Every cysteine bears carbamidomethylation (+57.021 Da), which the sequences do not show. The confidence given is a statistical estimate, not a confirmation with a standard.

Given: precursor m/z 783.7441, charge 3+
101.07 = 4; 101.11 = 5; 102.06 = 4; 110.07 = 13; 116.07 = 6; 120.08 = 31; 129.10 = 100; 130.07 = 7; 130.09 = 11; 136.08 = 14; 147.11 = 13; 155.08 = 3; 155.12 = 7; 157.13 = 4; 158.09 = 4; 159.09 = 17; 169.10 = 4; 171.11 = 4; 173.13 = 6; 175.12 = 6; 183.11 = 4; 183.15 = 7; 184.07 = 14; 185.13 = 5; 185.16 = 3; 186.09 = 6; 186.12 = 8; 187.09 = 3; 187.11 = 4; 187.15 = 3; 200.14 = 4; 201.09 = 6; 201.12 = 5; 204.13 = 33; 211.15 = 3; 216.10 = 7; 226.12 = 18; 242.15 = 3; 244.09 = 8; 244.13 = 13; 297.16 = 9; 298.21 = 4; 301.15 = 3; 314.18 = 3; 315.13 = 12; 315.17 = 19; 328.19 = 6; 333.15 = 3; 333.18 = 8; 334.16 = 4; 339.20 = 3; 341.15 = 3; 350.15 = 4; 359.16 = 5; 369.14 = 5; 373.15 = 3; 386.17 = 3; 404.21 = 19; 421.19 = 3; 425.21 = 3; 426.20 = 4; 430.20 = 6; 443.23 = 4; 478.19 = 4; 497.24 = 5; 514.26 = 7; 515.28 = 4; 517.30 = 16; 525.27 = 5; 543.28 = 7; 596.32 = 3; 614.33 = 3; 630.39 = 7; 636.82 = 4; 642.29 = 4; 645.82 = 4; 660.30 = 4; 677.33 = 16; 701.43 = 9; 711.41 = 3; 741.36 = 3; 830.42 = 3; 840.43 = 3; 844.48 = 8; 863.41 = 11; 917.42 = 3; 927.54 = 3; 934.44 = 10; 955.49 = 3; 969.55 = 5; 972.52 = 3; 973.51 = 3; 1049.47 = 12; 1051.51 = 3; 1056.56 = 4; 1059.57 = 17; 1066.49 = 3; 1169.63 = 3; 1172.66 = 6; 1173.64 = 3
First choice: KANEAYWADKISQE[Methyl]ALLAEGK, high
Calculated mass: 2348.2012 Da
From protein: 5-methyltetrahydropteroyltriglutamate--homocysteine S-methyltransferase (met-8, Q1K5P6)
Protein's organism: Neurospora crassa
Residues whose order the peaks leave open: K1-A2, N3-E4, S12-Q13
Matched peaks:
y1 147.11
y2 204.13
y3 333.18
y4 404.21
y5 517.30
y6 630.39
y7 701.43
y8 844.48
y10 1059.57
y11 1172.66
b2 200.14
b4 443.23
b5 514.26
b6 677.33
b7 863.41
b8 934.44
b9 1049.47
b11^2+ 645.82
b17^2+ 973.51
y1-H2O 129.10
y1-NH3 130.09
y2-H2O 186.12
y2-NH3 187.11
y3-H2O 315.17
b2-NH3 183.11
b3-NH3 297.16
b4-H2O 425.21
b4-NH3 426.20
b5-NH3 497.24
b6-NH3 660.30
b8-NH3 917.42
b11-H2O^2+ 636.82
a1 101.11
internal AL-CO 157.13
internal AN-CO 158.09
internal IS-CO 173.13
internal AL 185.13
internal AN 186.09
internal EA 201.09
internal IS 201.12
internal SQ 216.10
internal NE 244.09
internal DK 244.13
internal ALL 298.21
internal ANE 315.13
internal E[Methyl]AL 328.19
internal SQE[Methyl]-H2O 341.15
internal YW 350.15
internal SQE[Methyl] 359.16
internal WAD 373.15
internal ANEA 386.17
internal AYW 421.19
internal SQE[Methyl]A 430.20
internal NEAY 478.19
imm. Q 101.07
imm. E 102.06
imm. Y 136.08
imm. W 159.09

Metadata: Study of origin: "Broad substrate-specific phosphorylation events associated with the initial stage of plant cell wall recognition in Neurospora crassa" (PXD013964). Species: Neurospora crassa. Sample conditions: strain: FGSC 2489; genotype: wild type; medium: Vogel's salts, pre-grown on 2% sucrose; treatment: cellobiose; dose: 0.5%; time: 2 minute. For digestion, trypsin was used. MS instrument: Q Exactive.